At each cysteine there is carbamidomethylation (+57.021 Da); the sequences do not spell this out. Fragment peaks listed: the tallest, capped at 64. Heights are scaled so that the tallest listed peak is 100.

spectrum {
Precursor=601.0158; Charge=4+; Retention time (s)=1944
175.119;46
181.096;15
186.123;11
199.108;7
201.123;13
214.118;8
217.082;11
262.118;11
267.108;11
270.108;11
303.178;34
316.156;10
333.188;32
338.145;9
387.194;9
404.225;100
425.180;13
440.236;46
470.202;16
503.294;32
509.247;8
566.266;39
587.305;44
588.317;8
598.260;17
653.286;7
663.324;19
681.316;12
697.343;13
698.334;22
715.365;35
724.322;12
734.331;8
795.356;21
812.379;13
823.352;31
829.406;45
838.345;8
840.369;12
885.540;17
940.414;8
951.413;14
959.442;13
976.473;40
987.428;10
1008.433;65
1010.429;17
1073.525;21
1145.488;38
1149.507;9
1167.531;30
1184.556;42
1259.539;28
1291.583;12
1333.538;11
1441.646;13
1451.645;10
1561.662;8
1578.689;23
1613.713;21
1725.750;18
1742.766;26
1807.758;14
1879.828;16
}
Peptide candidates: {"ASEVAHEATM(ox)VNHGQCCVAGTR": 0.99}
Formula: C94H153N33O35S3
Monoisotopic mass: 2400.0369 Da
Precursor error: -1.2 ppm
Share of listed intensity explained: 42%
Bonds covered: 13 of 21
Protein: Aldehyde dehydrogenase,putative (G4LWI3)
Measured neutral mass: 2400.034 Da
Interpreted peaks: 404.225 (y_4) | 1008.433 (y_9) | 175.119 (y_1) | 1145.488 (y_10) | 333.188 (y_3) | 503.294 (y_5) | 823.352 (y_7) | 1259.539 (y_11) | 1742.766 (y_16-CH4SO) | 1578.689 (b_15) | 795.356 (b_8) | 663.324 (y_6) | 1879.828 (y_17-CH4SO) | 951.413 (y_8) | 1441.646 (y_13-CH4SO) | 724.322 (b_7) | 270.108 (b_3-H2O) | 316.156 (y_3-NH3) | 387.194 (b_4) | 338.145 (internal AHE) | 1561.662 (b_15-NH3)

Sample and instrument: Biological source: Schistosoma mansoni. Experimental condition: material: male posterior third (back end); time: adult, 45 days after mouse infection; sex: male. enzyme=trypsin.